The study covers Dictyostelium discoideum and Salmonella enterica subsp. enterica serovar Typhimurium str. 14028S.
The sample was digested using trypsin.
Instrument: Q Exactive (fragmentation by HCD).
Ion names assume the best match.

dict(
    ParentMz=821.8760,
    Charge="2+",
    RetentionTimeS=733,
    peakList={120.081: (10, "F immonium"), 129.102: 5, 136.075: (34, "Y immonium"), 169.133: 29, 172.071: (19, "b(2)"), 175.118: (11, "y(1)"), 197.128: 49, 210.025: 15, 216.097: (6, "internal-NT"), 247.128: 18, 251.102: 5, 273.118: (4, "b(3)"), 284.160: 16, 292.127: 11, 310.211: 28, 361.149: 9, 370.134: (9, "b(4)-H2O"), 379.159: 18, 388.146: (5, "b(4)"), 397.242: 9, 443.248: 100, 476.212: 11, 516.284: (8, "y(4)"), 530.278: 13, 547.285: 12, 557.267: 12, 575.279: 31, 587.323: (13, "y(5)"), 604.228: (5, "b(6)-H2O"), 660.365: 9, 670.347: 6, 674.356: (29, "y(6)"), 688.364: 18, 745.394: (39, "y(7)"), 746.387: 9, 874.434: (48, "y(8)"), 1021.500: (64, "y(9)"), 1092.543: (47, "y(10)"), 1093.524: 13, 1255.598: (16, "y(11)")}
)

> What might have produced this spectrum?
{"GNTDYAFEASANNIR": "99%"}

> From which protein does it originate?
Probable hydroxyacid-oxoacid transhydrogenase, mitochondrial (adhfe1, Q54GJ7, Dictyostelium discoideum), residues 108 to 122.

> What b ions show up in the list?
b2, b3 and b4.

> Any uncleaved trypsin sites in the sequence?
None were missed.

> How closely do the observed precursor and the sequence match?
With a calculated m/z of 821.8764, the error comes to -0.5 ppm.